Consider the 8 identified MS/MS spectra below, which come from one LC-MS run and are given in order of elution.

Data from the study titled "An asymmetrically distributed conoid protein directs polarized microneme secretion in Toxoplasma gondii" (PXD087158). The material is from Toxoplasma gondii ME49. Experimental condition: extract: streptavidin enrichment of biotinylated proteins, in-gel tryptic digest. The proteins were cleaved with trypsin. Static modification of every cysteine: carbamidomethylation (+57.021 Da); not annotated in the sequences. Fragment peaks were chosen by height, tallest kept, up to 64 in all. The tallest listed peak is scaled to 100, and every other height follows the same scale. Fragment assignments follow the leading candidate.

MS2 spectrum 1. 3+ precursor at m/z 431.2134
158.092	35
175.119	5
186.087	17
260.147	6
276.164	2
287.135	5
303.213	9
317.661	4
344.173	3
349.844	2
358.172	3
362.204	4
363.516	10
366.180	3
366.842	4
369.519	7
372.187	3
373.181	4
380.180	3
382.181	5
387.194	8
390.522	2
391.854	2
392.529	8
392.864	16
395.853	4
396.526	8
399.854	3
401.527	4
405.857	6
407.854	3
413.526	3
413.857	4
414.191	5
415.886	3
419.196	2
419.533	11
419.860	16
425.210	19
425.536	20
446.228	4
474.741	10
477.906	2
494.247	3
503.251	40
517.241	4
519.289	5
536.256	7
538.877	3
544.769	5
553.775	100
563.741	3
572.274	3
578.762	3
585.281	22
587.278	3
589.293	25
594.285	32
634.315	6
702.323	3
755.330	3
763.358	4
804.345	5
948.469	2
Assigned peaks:
- 175.119: y1+
- 303.213: y2+
- 519.289: y4+
- 260.147: y4++
- 634.315: y5+
- 317.661: y5++
- 763.358: y6+
- 382.181: y6++
- 446.228: y7++
- 948.469: y8+
- 474.741: y8++
- 503.251: y9++
- 553.775: y10++
- 369.519: y10+++
- 589.293: y11++
- 186.087: b2+
- 287.135: b3+
- 373.181: y6-H2O++
- 494.247: y9-H2O++
- 544.769: y10-H2O++
- 755.330: b8-H2O+
- 158.092: a2+
- 425.210: parent-H2O+++
- 425.536: parent-NH3+++
- 372.187: internal GGKE
Assignment: NATGGKEDSEKR, secure
Elemental formula: C50H86N18O22
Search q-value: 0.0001

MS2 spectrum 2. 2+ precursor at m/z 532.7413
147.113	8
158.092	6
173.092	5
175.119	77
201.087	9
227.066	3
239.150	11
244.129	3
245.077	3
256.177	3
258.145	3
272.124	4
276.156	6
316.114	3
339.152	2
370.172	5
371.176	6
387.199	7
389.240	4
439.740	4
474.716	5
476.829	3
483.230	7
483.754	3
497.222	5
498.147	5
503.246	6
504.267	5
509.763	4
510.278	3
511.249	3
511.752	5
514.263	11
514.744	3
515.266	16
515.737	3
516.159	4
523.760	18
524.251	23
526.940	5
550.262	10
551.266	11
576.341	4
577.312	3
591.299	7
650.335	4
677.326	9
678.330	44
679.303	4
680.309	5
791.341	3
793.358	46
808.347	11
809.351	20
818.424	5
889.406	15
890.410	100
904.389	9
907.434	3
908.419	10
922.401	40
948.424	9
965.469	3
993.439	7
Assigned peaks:
- 147.113: y1+
- 276.156: y2+
- 389.240: y3+
- 504.267: y4+
- 591.299: y5+
- 678.330: y6+
- 793.358: y7+
- 922.401: y8+
- 993.439: y9+
- 497.222: y9++
- 272.124: b3+
- 258.145: y2-H2O+
- 904.389: y8-H2O+
- 244.129: a3+
- 316.114: internal AED
Assignment: AAEDSSDIEK, secure
Elemental formula: C42H69N11O21
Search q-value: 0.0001

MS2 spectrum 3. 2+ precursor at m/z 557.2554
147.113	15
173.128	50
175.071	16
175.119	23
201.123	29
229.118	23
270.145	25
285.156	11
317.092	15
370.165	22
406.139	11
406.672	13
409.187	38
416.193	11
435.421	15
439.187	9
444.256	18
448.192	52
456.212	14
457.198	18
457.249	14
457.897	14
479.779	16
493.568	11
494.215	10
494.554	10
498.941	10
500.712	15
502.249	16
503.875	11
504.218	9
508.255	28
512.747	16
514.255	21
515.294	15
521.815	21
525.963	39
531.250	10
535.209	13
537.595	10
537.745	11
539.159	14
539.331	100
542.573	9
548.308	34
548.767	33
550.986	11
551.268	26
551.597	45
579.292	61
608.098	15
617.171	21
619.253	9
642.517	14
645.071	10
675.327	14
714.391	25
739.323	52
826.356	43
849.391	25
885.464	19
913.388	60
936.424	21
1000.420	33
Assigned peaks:
- 175.119: y1+
- 409.187: y3+
- 508.255: y4+
- 579.292: y5+
- 739.323: y6+
- 370.165: y6++
- 826.356: y7+
- 913.388: y8+
- 457.198: y8++
- 1000.420: y9+
- 500.712: y9++
- 201.123: b2+
- 444.256: y4-CH4SO+
- 515.294: y5-CH4SO+
- 675.327: y6-CH4SO+
- 849.391: y8-CH4SO+
- 448.192: y8-H2O++
- 936.424: y9-CH4SO+
- 270.145: b3-H2O+
- 173.128: a2+
- 406.139: internal SSCA
Assignment: LSSSCAVM(+15.99)SR, secure
Elemental formula: C42H76N14O17S2
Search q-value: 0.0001

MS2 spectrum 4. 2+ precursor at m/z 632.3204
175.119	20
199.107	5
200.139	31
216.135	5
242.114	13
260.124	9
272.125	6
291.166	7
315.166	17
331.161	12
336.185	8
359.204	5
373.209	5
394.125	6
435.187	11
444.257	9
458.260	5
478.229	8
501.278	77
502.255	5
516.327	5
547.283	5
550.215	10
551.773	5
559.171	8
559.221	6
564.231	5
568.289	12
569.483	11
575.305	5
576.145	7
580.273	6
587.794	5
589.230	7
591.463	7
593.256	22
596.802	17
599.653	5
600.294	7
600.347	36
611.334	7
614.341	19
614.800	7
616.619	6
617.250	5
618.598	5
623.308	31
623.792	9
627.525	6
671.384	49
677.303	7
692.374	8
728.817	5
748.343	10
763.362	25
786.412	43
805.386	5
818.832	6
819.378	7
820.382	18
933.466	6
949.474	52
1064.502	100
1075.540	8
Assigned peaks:
- 175.119: y1+
- 444.257: y4+
- 501.278: y5+
- 600.347: y6+
- 671.384: y7+
- 786.412: y8+
- 949.474: y9+
- 1064.502: y10+
- 596.802: y11++
- 200.139: b2+
- 315.166: b3+
- 478.229: b4+
- 593.256: b5+
- 763.362: b7+
- 820.382: b8+
- 587.794: y11-H2O++
- 394.125: internal DYD
Assignment: AKDYDAVGPATR, secure
Elemental formula: C54H86N16O19
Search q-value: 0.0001

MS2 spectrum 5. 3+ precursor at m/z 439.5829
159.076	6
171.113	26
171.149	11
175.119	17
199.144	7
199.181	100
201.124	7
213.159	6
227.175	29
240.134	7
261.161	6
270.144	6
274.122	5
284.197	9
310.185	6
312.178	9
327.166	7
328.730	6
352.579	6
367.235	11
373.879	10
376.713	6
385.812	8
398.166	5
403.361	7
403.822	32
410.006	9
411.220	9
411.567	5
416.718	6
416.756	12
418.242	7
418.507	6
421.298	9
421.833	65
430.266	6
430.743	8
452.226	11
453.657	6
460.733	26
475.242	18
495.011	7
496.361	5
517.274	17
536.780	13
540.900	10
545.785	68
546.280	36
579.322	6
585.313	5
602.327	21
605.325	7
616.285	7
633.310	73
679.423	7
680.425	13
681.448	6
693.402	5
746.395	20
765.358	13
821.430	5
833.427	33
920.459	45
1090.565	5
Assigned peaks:
- 175.119: y1+
- 312.178: y2+
- 475.242: y3+
- 546.280: y4+
- 633.310: y5+
- 746.395: y6+
- 833.427: y7+
- 920.459: y8+
- 460.733: y8++
- 517.274: y9++
- 1090.565: y10+
- 545.785: y10++
- 602.327: y11++
- 227.175: b2+
- 284.197: b3+
- 616.285: y5-NH3+
- 536.780: y10-H2O++
- 199.181: a2+
- 159.076: internal SA
- 171.113: internal LG
- 201.124: internal LS
Assignment: LLGLSSLSAYHR, secure
Elemental formula: C59H97N17O17
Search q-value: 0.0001

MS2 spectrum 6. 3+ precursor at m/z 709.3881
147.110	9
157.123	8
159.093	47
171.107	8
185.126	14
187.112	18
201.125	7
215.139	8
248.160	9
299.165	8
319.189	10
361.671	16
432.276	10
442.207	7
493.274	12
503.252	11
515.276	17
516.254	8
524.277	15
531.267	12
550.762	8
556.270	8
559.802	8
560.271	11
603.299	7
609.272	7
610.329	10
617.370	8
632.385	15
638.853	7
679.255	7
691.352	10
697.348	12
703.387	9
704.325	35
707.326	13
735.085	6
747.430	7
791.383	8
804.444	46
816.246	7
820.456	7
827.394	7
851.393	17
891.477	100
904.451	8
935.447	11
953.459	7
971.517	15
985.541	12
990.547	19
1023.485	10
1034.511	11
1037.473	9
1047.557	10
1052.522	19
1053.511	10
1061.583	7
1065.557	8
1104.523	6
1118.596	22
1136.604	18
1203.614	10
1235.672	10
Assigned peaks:
- 248.160: y2+
- 432.276: y4+
- 747.430: y7+
- 804.444: y8+
- 891.477: y9+
- 990.547: y10+
- 1061.583: y11+
- 971.517: y20++
- 185.126: b2+
- 820.456: b8+
- 1065.557: b11+
- 1136.604: b12+
- 1235.672: b13+
- 791.383: b17++
- 1047.557: b11-H2O+
- 524.277: b11-H2O++
- 1118.596: b12-H2O+
- 559.802: b12-H2O++
- 703.387: parent-H2O+++
- 201.125: internal LS
Assignment: LANALSHIASSAVSGDSLLATK, probable
Elemental formula: C91H156N26O32
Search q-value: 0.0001

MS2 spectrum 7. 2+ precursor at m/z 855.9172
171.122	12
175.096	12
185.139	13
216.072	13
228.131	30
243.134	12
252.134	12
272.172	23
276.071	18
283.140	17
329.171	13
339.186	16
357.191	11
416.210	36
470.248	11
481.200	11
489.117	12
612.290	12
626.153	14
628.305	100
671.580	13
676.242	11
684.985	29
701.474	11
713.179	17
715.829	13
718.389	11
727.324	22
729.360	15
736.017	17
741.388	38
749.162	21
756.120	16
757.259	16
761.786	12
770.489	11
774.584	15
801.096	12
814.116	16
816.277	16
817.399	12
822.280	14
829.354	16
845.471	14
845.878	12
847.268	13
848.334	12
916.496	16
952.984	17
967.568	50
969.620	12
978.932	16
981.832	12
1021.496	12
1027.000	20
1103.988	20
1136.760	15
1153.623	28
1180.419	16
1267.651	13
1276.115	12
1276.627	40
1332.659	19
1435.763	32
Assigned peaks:
- 272.172: y2+
- 628.305: y6+
- 741.388: y7+
- 1435.763: y13+
- 718.389: y13++
- 283.140: internal PAN
Assignment: DCPANWLLLPDGSPR, probable
Elemental formula: C75H115N21O23S
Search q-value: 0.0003

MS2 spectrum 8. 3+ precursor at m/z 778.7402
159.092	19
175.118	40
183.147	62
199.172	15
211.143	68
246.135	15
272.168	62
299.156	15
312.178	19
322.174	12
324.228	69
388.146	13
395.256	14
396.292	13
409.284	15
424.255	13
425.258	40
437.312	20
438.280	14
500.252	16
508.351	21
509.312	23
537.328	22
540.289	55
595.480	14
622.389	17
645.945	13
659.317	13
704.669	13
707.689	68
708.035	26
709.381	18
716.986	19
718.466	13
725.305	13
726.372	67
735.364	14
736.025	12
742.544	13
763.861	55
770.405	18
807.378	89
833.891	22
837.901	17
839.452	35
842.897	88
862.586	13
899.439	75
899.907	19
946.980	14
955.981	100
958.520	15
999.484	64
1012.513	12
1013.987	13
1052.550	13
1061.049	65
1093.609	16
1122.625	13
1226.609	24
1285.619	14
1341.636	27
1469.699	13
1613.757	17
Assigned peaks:
- 175.118: y1+
- 312.178: y2+
- 425.258: y3+
- 540.289: y4+
- 726.372: y5+
- 839.452: y6+
- 999.484: y7+
- 1226.609: y10+
- 1341.636: y11+
- 1469.699: y13+
- 763.861: y14++
- 1613.757: y15+
- 807.378: y15++
- 842.897: y16++
- 899.439: y17++
- 955.981: y18++
- 1061.049: y20++
- 424.255: b5+
- 833.891: y16-H2O++
- 946.980: y18-H2O++
- 183.147: internal PL-CO
- 211.143: internal PL
- 324.228: internal PLL
- 437.312: internal PLLL
- 508.351: internal PLLLA
- 159.092: imm(W)
Assignment: GGVPLLLASGGADGGICLWDIHR, secure
Elemental formula: C103H164N30O30S
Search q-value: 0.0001